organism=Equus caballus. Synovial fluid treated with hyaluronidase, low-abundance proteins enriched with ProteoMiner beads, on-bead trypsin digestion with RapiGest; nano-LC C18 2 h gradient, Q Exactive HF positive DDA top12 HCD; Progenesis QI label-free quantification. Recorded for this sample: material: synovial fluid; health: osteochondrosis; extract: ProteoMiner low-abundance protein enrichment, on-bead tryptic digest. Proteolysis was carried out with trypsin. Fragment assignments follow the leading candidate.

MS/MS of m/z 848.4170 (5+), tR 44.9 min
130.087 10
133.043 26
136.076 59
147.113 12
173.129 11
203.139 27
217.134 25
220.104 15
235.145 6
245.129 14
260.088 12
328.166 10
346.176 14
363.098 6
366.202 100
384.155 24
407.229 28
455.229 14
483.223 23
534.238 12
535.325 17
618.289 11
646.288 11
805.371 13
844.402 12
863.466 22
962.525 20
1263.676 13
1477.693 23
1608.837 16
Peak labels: 130.087 y1-NH3, 133.043 C(cam) immonium, 136.076 Y immonium, 147.113 y1, 260.088 internal-SDG, 328.166 internal-PFT-H2O, 346.176 internal-PFT, 363.098 internal-C[Carbamidomethyl]SD, 407.229 y3, 534.238 internal-PFTGM, 535.325 y4, 844.402 b7, 863.466 y7, 962.525 y8, 1263.676 y11, 1477.693 b13, 1608.837 y14
Top hit: YTAQSHRPHQGVDVLC[Carbamidomethyl]SDGSTVYAPFTGMIVAQEKPYK
Est. probability: 60%
Not ruled out: n/a
Precursor neutral mass: 4237.049 Da